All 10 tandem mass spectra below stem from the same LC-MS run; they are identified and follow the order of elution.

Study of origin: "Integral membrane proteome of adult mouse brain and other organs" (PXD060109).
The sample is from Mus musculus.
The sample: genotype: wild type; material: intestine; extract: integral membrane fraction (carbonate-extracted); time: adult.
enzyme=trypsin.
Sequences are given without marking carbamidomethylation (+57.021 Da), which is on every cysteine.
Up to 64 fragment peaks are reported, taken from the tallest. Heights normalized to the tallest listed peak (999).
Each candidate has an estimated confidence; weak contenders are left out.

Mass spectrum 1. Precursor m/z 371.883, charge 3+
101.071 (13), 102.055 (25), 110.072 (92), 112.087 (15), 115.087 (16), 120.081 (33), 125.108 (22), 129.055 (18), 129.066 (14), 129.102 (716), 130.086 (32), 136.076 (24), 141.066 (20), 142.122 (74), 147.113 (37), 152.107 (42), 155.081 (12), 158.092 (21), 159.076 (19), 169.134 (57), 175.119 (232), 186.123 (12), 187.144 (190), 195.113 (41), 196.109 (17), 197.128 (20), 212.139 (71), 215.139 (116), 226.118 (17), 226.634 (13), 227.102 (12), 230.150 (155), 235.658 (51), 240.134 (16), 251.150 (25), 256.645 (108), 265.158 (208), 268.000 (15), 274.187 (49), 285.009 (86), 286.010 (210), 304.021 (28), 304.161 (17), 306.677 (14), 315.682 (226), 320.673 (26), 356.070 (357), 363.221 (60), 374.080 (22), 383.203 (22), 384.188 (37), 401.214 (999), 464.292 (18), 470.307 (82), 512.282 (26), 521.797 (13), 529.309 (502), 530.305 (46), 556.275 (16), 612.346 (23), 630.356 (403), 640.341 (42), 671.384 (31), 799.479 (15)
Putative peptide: ADKKSNPVVR 90%
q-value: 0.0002 | Source protein: NADH-cytochrome b5 reductase 3 (Cyb5r3, Q9DCN2) | Measured neutral mass: 1112.627 Da
Fragment annotation: y1 +R at 175.119, y2 +V at 274.187, y4 +PV at 470.307, y4++ at 235.658, y6 +SN at 671.384, y7 +K at 799.479, y8++ +K at 464.292, y1-NH3 at 158.092, b5-H2O at 512.282, b5-H2O++ at 256.645, a2 at 159.076, R-NH3 immonium at 112.087

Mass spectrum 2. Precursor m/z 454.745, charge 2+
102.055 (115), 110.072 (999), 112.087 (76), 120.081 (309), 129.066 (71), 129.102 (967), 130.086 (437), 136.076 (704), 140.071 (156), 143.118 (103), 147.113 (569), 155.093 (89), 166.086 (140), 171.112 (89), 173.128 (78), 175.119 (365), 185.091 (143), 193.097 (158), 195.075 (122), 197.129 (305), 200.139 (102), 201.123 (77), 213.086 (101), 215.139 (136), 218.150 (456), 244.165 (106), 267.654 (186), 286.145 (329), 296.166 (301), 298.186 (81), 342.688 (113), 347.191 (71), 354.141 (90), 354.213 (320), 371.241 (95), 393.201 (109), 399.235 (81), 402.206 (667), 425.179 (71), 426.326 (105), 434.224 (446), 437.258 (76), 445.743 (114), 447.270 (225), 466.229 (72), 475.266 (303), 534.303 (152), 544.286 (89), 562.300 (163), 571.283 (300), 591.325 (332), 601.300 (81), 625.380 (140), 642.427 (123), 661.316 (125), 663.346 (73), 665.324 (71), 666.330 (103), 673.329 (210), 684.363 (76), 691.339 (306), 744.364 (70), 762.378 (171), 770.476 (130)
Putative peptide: (pyro)-QLLHSEAK 99%
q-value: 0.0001 | Source protein: Receptor tyrosine-protein kinase erbB-3 (Erbb3, Q61526) | Measured neutral mass: 907.475 Da
Fragment annotation: y1 +K at 147.113, y2 +A at 218.150, y3 +E at 347.191, y4 +S at 434.224, y5 +H at 571.283, y5++ at 286.145, y6 +L at 684.363, y6++ at 342.688, b4 at 475.266, b5 +S at 562.300, b6 +E at 691.339, b7 +A at 762.378, y1-H2O at 129.102, y1-NH3 at 130.086, y2-H2O at 200.139, y2-NH3 at 201.123, b5-H2O at 544.286, b6-H2O at 673.329, b7-H2O at 744.364, a2 at 197.129, a4 at 447.270, a5 at 534.303, a6 at 663.346, p-H2O++ at 445.743, HSE internal at 354.141, HSEA internal at 425.179, E immonium at 102.055, H immonium at 110.072

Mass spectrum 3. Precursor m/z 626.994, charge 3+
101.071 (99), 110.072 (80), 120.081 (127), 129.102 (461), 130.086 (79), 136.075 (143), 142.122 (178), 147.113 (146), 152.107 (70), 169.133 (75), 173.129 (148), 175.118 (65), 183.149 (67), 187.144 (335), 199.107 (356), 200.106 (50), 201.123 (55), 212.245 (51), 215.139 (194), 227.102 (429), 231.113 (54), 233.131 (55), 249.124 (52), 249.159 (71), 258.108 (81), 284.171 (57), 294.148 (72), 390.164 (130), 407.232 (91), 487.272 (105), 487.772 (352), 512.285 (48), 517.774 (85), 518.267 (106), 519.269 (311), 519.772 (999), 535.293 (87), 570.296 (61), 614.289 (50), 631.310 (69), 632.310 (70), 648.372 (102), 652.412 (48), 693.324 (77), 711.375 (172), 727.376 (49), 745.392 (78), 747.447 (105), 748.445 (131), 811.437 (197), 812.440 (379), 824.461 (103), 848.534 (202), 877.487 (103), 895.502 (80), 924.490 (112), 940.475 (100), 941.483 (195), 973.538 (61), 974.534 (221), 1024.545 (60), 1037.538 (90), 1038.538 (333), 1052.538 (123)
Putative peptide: DNKQQLQEALAQDLHK 90%
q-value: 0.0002 | Source protein: Aldehyde dehydrogenase family 3 member B1 (Aldh3b1, Q80VQ0) | Measured neutral mass: 1877.960 Da
Fragment annotation: y1 +K at 147.113, y2 +H at 284.171, y4 +DL at 512.285, y6 +AQ at 711.375, y7 +L at 824.461, y8 +A at 895.502, y9 +E at 1024.545, b5 at 614.289, b6 +L at 727.376, y1-H2O at 129.102, y1-NH3 at 130.086, y8-H2O at 877.487, Q immonium at 101.071, H immonium at 110.072
Apparently also in the isolation window: LTPEYLQLM(ox)K [z=2] - b2 at 215.139, y2 at 294.148, y3 at 407.232, y4 at 535.293, y5 at 648.372, y6 at 811.437, y7 at 940.475, y8 at 1037.538

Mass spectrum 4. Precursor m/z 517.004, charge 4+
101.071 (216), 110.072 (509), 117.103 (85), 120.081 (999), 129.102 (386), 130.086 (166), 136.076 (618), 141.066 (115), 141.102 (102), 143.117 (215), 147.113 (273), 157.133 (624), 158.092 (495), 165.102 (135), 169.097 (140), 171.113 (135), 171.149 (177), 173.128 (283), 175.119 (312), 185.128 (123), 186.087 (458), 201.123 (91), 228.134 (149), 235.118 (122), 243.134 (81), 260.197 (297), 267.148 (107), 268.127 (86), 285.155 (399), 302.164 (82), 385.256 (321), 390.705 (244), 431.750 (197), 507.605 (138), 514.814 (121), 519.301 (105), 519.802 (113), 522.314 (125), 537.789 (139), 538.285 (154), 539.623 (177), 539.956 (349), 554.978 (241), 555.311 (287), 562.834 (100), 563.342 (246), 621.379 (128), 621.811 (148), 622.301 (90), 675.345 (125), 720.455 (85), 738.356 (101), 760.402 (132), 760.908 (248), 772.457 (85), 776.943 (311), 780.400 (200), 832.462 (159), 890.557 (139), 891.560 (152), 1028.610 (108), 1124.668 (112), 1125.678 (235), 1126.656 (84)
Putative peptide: AIYNQHNLYCIHYDLK 90%
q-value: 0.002 | Source protein: Beta-1,3-galactosyl-O-glycosyl-glycoprotein beta-1,6-N-acetylglucosaminyltransferase 4 (Gcnt4, E9Q649) | Measured neutral mass: 2063.987 Da
Fragment annotation: y1 +K at 147.113, y2 +L at 260.197, y4 +YD at 538.285, y5 +H at 675.345, y11++ at 738.356, b2 +AI at 185.128, y1-H2O at 129.102, y1-NH3 at 130.086, a2 at 157.133, Q immonium at 101.071, H immonium at 110.072, Y immonium at 136.076
Apparently also in the isolation window: NAVVQGLEQPHGLVVHPLR [z=4] - y1 at 175.119, b2 at 186.087, b3 at 285.155, y3 at 385.256, y4 at 522.314, y5 at 621.379, y6 at 720.455, y8 at 890.557, y10 at 1124.668

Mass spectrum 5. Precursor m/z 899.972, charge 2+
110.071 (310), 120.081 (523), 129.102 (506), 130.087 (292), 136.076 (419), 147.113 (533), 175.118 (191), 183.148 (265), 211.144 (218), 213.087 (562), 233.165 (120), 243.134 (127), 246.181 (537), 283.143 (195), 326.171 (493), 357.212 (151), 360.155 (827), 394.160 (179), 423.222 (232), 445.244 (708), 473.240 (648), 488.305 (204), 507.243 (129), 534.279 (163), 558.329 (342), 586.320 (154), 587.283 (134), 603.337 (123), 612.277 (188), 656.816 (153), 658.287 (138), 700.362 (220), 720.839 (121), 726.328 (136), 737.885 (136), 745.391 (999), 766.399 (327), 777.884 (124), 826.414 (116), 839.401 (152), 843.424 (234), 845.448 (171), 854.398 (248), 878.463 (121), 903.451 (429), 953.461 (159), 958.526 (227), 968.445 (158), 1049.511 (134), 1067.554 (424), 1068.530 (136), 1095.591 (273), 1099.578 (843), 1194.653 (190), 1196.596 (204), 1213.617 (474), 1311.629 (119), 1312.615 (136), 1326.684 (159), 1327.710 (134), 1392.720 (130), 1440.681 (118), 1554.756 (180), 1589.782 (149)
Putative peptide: LPDFINPVHYDLEVK 99%
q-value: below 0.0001 | Source protein: Glutamyl aminopeptidase (Enpep, P16406) | Measured neutral mass: 1797.929 Da
Fragment annotation: y1 +K at 147.113, y2 +V at 246.181, y4 +LE at 488.305, y5 +D at 603.337, y6 +Y at 766.399, y7 +H at 903.451, y9 +PV at 1099.578, y10 +N at 1213.617, y11 +I at 1326.684, y14++ +PDF at 843.424, b2 +LP at 211.144, b3 +D at 326.171, b4 +F at 473.240, b5 +I at 586.320, b6 +N at 700.362, b10 at 1196.596, b11 +D at 1311.629, y1-H2O at 129.102, y1-NH3 at 130.087, y3-H2O at 357.212, b8-H2O at 878.463, a2 at 183.148, a4 at 445.244, a5 at 558.329, PD internal at 213.087, LE internal at 243.134, PDF internal at 360.155, PDFIN internal at 587.283, PVHYD internal at 612.277, H immonium at 110.071, F immonium at 120.081, Y immonium at 136.076

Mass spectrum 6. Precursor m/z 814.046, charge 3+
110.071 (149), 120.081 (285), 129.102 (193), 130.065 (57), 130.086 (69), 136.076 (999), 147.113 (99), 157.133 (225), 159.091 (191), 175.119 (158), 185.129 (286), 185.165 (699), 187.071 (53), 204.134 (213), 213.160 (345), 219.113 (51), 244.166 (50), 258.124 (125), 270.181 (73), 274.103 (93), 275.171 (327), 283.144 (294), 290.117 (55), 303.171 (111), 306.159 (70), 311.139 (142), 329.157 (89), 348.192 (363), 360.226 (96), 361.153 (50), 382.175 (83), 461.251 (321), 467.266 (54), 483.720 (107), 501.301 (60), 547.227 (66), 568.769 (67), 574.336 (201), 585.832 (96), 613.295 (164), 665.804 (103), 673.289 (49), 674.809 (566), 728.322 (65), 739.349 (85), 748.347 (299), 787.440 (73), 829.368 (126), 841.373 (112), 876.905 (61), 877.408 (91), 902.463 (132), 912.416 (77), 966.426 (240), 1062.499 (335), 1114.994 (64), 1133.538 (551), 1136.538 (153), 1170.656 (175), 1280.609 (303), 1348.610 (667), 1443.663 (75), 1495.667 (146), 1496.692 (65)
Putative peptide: LVGESMAAWFPDGIHTDSSTYR 99%
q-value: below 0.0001 | Source protein: Chloride channel protein 2 (Clcn2, Q9R0A1) | Measured neutral mass: 2439.116 Da
Fragment annotation: y1 +R at 175.119, y5 at 613.295, y6 +D at 728.322, y7 +T at 829.368, y8 +H at 966.426, y8++ at 483.720, y10 +GI at 1136.538, y10++ at 568.769, y12 +PD at 1348.610, y12++ at 674.809, y13 +F at 1495.667, y13++ at 748.347, y14++ +W at 841.373, y15++ +A at 876.905, y16++ +A at 912.416, b2 +LV at 213.160, b3 +G at 270.181, y12-H2O++ at 665.804, a2 at 185.165, GE internal at 187.071, AW internal at 258.124, GES internal at 274.103, SMA internal at 290.117, SMAA internal at 361.153, H immonium at 110.071, F immonium at 120.081, Y immonium at 136.076, W immonium at 159.091, y15++ 13C at 877.408

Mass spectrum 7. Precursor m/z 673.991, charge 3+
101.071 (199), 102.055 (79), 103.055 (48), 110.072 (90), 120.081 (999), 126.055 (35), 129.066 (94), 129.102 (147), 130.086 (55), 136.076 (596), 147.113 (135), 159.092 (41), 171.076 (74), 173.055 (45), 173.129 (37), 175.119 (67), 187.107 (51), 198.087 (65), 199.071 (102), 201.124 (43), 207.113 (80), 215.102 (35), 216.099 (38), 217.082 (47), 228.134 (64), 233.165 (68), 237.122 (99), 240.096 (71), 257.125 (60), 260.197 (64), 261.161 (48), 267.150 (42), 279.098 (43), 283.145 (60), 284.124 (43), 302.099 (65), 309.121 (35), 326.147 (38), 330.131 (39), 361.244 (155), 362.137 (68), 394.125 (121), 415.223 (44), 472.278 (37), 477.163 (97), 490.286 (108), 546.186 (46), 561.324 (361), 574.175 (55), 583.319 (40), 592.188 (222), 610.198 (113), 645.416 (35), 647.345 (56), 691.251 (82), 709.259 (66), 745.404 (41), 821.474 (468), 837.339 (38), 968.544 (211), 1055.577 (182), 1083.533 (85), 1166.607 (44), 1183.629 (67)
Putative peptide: ESYDDVQQSFFLAETLK 99%
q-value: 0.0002 | Measured neutral mass: 2018.951 Da
Fragment annotation: y1 +K at 147.113, y2 +L at 260.197, y3 +T at 361.244, y4 +E at 490.286, y5 +A at 561.324, y7 +FL at 821.474, y8 +F at 968.544, y9 +S at 1055.577, y10 +Q at 1183.629, b2 +ES at 217.082, b5 +YDD at 610.198, y1-H2O at 129.102, y1-NH3 at 130.086, y4-H2O at 472.278, y10-NH3 at 1166.607, y10-H2O++ at 583.319, y11-H2O++ at 647.345, b2-H2O at 199.071, b3-H2O at 362.137, b4-H2O at 477.163, b5-H2O at 592.188, b6-H2O at 691.251, a1 at 102.055, DV-CO internal at 187.107, QS-H2O internal at 198.087, DV internal at 215.102, QS internal at 216.099, VQ internal at 228.134, FL-CO internal at 233.165, QQ internal at 257.125, FL internal at 261.161, YD internal at 279.098, DDV internal at 330.131, YDD internal at 394.125, Q immonium at 101.071, F immonium at 120.081, Y immonium at 136.076

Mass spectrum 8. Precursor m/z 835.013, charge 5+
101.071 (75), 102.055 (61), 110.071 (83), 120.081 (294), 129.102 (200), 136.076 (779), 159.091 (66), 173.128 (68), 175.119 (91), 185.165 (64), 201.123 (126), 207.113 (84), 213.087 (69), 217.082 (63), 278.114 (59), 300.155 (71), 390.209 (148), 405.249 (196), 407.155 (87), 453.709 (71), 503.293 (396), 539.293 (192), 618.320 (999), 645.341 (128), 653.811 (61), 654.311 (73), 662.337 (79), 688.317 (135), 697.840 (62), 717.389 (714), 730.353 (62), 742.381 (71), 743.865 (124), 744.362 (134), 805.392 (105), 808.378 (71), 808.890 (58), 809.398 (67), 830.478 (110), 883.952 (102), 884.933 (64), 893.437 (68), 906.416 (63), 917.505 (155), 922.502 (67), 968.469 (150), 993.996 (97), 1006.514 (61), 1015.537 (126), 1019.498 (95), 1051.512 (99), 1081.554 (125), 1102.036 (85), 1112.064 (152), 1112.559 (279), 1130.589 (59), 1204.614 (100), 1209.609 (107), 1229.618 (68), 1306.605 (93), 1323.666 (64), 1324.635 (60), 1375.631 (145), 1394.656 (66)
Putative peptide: KLYPSESYLQNYEVAYPDCSPVHLISEASLVDLNTR 90%
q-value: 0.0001 | Source protein: Mitochondrial amidoxime reducing component 2 (Mtarc2, Q922Q1) | Measured neutral mass: 4170.029 Da
Fragment annotation: y1 +R at 175.119, y3 +NT at 390.209, y4 +L at 503.293, y5 +D at 618.320, y6 +V at 717.389, y7 +L at 830.478, y8 +S at 917.505, y11 +SEA at 1204.614, y20++ at 1112.064, y35^5 at 809.398, b3 +KLY at 405.249, b8 at 968.469, b9 +L at 1081.554, b10 +Q at 1209.609, b11 +N at 1323.666, b11++ at 662.337, b12++ +Y at 743.865, b13++ +E at 808.378, b15++ +VA at 893.437, b11-NH3++ at 653.811, b15-NH3++ at 884.933, IS-CO internal at 173.128, IS internal at 201.123, PD internal at 213.087, SE internal at 217.082, NY internal at 278.114, EVA internal at 300.155, NYE internal at 407.155, Q immonium at 101.071, E immonium at 102.055, H immonium at 110.071, Y immonium at 136.076, b11-NH3++ 13C at 654.311, b12++ 13C at 744.362, y20++ 13C at 1112.559

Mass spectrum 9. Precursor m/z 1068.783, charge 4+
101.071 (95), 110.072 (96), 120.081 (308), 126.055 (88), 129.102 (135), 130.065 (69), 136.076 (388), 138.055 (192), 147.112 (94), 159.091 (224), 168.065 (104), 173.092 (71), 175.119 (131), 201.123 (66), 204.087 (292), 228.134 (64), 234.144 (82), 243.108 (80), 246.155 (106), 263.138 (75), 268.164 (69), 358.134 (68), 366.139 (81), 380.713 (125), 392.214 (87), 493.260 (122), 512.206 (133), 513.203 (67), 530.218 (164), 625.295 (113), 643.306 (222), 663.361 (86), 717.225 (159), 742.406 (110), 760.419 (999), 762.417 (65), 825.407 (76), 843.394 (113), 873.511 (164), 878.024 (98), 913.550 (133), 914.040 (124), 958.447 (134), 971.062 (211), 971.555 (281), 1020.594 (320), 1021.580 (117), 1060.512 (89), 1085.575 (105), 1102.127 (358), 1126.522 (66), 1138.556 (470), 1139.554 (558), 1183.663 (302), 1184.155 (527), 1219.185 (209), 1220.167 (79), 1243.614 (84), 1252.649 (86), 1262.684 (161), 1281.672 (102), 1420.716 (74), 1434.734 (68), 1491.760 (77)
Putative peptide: TADGGQISLDWFDNNNSAYYVDASTRPTILLLPGLTGTSK 90%
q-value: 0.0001 | Source protein: Phospholipase ABHD3 (Abhd3, Q91ZH7) | Measured neutral mass: 4271.103 Da
Fragment annotation: y1 +K at 147.112, y2 +S at 234.144, y4 +GT at 392.214, y5 +T at 493.260, y7 +GL at 663.361, y8 +P at 760.419, y8++ at 380.713, y9 +L at 873.511, y17++ at 878.024, y18++ +A at 913.550, y19++ +D at 971.062, y20++ +V at 1020.594, y21++ +Y at 1102.127, y22++ +Y at 1183.663, y23++ +A at 1219.185, y24++ +S at 1262.684, b2 +TA at 173.092, b6 at 530.218, b7 +I at 643.306, b10 +SLD at 958.447, y1-H2O at 129.102, y8-H2O at 742.406, b6-H2O at 512.206, b6-NH3 at 513.203, b7-H2O at 625.295, b9-H2O at 825.407, b11-H2O at 1126.522, IS internal at 201.123, GGQ internal at 243.108, YV internal at 263.138, LPG internal at 268.164, DGGQ internal at 358.134, Q immonium at 101.071, F immonium at 120.081, Y immonium at 136.076, W immonium at 159.091, y19++ 13C at 971.555, y22++ 13C at 1184.155

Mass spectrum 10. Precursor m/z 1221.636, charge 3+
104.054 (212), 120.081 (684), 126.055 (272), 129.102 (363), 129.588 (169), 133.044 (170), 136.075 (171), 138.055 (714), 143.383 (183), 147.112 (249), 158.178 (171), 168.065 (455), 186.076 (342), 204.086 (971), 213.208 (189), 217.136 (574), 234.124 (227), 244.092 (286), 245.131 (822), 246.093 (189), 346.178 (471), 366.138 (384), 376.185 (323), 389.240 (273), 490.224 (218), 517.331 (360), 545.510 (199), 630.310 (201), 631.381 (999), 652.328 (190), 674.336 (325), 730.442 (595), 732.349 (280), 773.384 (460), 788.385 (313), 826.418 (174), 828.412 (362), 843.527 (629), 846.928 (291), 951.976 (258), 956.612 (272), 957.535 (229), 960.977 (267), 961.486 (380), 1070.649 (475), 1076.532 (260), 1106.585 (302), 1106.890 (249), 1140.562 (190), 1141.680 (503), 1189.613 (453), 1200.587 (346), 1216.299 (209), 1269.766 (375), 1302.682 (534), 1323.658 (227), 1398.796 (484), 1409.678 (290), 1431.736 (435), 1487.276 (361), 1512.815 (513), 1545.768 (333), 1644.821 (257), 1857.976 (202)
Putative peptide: MLTPTFHFTILENFLDVMNEQANILVNKLEK 99%
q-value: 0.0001 | Measured neutral mass: 3661.886 Da
Fragment annotation: y1 +K at 147.112, y3 +LE at 389.240, y4 +K at 517.331, y5 +N at 631.381, y6 +V at 730.442, y7 +L at 843.527, y8 +I at 956.612, y9 +N at 1070.649, y10 +A at 1141.680, y11 +Q at 1269.766, y12 +E at 1398.796, y13 +N at 1512.815, y16 +DVM at 1857.976, b2 +ML at 245.131, b3 +T at 346.178, b7 at 828.412, b9 +FT at 1076.532, b10 +I at 1189.613, b11 +L at 1302.682, b12 +E at 1431.736, b13 +N at 1545.768, b13++ at 773.384, b14++ +F at 846.928, b16++ +LD at 960.977, y1-H2O at 129.102, b16-H2O++ at 951.976, a2 at 217.136, EN internal at 244.092, FLD internal at 376.185, NFLD internal at 490.224, M immonium at 104.054, F immonium at 120.081, b16++ 13C at 961.486